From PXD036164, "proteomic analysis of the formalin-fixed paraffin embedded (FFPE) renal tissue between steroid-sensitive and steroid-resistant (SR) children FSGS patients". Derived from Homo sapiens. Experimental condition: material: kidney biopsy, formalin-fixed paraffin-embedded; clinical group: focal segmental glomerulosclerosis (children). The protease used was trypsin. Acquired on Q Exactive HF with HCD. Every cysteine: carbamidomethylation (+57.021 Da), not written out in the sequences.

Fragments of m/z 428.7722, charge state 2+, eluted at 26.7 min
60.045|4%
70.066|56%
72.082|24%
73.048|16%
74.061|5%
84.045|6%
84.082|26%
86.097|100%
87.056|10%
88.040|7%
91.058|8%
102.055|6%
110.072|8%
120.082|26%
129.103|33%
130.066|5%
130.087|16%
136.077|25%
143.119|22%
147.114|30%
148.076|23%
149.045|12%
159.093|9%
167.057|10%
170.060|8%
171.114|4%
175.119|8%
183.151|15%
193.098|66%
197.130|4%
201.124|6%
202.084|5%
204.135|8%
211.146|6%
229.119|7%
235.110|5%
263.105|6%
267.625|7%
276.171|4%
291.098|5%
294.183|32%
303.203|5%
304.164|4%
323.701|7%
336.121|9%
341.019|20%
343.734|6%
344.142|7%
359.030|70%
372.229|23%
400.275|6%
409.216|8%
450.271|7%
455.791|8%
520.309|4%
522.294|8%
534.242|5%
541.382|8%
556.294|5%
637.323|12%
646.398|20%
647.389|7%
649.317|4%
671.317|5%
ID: LPPVFK(+27.99)K [fairly high]
Theoretical neutral mass: 855.5218 Da
Precursor mass error: +9.4 ppm
Cleavages seen: 5 of 6
Protein: 3-ketoacyl-CoA thiolase, mitochondrial (ACAA2, P42765)
Stretches of unproven order: P3-V4
Fragment assignments:
60.045|4% [unknown]
70.066|56% [imm. P]
72.082|24% [imm. V]
73.048|16% [unknown]
74.061|5% [unknown]
84.045|6% [unknown]
84.082|26% [imm. K-17]
86.097|100% [imm. L/I]
87.056|10% [unknown]
88.040|7% [unknown]
91.058|8% [unknown]
102.055|6% [unknown]
110.072|8% [unknown]
120.082|26% [imm. F]
129.103|33% [y1-18]
130.066|5% [unknown]
130.087|16% [y1-17]
136.077|25% [unknown]
143.119|22% [unknown]
147.114|30% [y1]
148.076|23% [unknown]
149.045|12% [unknown]
159.093|9% [unknown]
167.057|10% [unknown]
170.060|8% [unknown]
171.114|4% [unknown]
175.119|8% [unknown]
183.151|15% [a2]
193.098|66% [unknown]
197.130|4% [unknown]
201.124|6% [unknown]
202.084|5% [unknown]
204.135|8% [unknown]
211.146|6% [b2]
229.119|7% [unknown]
235.110|5% [unknown]
263.105|6% [unknown]
267.625|7% [unknown]
276.171|4% [unknown]
291.098|5% [unknown]
294.183|32% [PPV internal]
303.203|5% [y2]
304.164|4% [unknown]
323.701|7% [y5^2+]
336.121|9% [unknown]
341.019|20% [unknown]
343.734|6% [unknown]
344.142|7% [unknown]
359.030|70% [unknown]
372.229|23% [y6^2+]
400.275|6% [unknown]
409.216|8% [unknown]
450.271|7% [y3]
455.791|8% [unknown]
520.309|4% [unknown]
522.294|8% [unknown]
534.242|5% [unknown]
541.382|8% [unknown]
556.294|5% [unknown]
637.323|12% [unknown]
646.398|20% [y5]
647.389|7% [unknown]
649.317|4% [unknown]
671.317|5% [unknown]